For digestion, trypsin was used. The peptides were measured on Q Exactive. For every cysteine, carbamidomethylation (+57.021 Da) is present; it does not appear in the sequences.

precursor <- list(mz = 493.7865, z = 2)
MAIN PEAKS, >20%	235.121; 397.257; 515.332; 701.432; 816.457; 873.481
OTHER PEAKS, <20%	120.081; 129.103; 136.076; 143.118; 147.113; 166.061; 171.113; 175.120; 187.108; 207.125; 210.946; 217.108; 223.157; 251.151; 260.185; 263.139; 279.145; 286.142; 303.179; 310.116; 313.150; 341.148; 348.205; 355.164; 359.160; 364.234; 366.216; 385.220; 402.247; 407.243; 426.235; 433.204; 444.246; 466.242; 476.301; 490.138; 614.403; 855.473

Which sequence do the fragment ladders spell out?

Precursor at m/z 493.7865 and 2+, hence neutral mass 985.558 Da.

y ladder as read from the C-terminus, with water plus a proton (19.018) as the base:
y1 175.120: +156.102 = R
y2 303.179: +128.059 = Q
y3 402.247: +99.068 = V
y4 515.332: +113.085 = L/I
y5 614.403: +99.071 = V
y6 701.432: +87.029 = S
y7 816.457: +115.025 = D
y8 873.481: +57.024 = G
Remainder from the last y ion to MH+: 113.08 = L/I

b ladder, starting at 1.007 for a proton, read from the N-terminus:
b2 171.113: +170.106 = maybe A + V, or G + L/I; order not shown
b3 286.142: +115.029 = D

Record: peptide IGDSVIVQR, matched; mass 985.556 Da, calculated. Telling L from I takes more than these masses.

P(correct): 0.99
Fragment ions: 143.12 a2 | 171.11 b2 | 175.12 y1 | 187.11 internal-SV | 286.14 b3 | 303.18 y2 | 355.16 b4-H2O | 385.22 y3-NH3 | 402.25 y3 | 515.33 y4 | 614.40 y5 | 701.43 y6 | 816.46 y7 | 855.47 y8-H2O | 873.48 y8